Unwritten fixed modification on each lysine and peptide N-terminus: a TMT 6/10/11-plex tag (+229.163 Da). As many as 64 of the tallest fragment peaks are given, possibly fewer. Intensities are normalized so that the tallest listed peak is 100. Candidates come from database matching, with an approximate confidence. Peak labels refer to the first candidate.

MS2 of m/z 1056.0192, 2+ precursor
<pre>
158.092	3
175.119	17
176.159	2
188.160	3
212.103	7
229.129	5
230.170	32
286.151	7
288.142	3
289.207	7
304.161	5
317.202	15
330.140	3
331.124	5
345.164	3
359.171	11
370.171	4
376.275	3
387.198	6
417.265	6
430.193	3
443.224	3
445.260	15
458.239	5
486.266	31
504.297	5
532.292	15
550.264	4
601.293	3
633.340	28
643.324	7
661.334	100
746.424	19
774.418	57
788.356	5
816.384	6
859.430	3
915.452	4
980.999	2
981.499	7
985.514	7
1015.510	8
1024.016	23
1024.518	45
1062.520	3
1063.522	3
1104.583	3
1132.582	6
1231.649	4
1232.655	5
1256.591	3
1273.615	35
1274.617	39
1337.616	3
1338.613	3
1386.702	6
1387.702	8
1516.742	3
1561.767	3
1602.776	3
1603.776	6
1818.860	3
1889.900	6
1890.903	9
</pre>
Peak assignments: {"y(1)": 175.12, "y(2)": 304.16, "y(4)": 550.26, "y(11)": 1337.62, "b(1)": 317.20, "b(2)": 445.26, "b(3)": 532.29, "b(4)": 661.33, "b(5)": 774.42, "b(7)": 985.51, "b(8)": 1132.58, "b(9)": 1231.65, "b(12)": 1561.77, "y(1)-NH3": 158.09, "y(2)-H2O": 286.15, "y(3)-CH4SO": 387.20, "y(4)-CH4SO": 486.27, "y(5)-CH4SO": 601.29, "y(7)-CH4SO": 816.38, "y(8)-CH4SO": 915.45, "y(9)-CH4SO": 1062.52, "y(11)-CH4SO": 1273.62, "y(12)-CH4SO": 1386.70, "y(14)-CH4SO": 1602.78, "b(4)-H2O": 643.32, "a(1)": 289.21, "a(2)": 417.27, "a(3)": 504.30, "a(4)": 633.34, "a(5)": 746.42, "a(8)": 1104.58, "precursor-CH4SO++": 1024.02, "internal-PN": 212.10, "internal-SQD": 331.12, "internal-PNF": 359.17, "internal-VSQD": 430.19, "internal-PNFV": 458.24, "cleaved tag": 230.17, "precursor-CH4SO++ isotope": 1024.52, "y(9)-CH4SO isotope": 1063.52, "b(9) isotope": 1232.66, "y(11)-CH4SO isotope": 1274.62, "y(11) isotope": 1338.61, "y(12)-CH4SO isotope": 1387.70, "y(14)-CH4SO isotope": 1603.78}
Sequence: SQSEIPNFVSQDVM[Oxidation]ER
P(correct): 0.99
PTMs: oxidation on M14
Chemical formula: C86[13C]4H144N23[15N]O32S
Mass error: +1.6 ppm
Intensity explained: 89%
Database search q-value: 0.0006
Protein match: UPF0389 protein CG9231 (CG9231, Q9VW12)
Residues: 47-62
Taxon: Drosophila melanogaster
Neutral mass: 2110.024 Da

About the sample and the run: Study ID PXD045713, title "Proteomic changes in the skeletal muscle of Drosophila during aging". Species: Drosophila melanogaster. Conditions of this sample: run type: fraction series; strain: w1118; material: thorax (skeletal muscle), male; mixed conditions: age 1 week and 8 weeks; fraction: 9. Digestion: trypsin. Fragmentation: HCD; instrument: Orbitrap Fusion.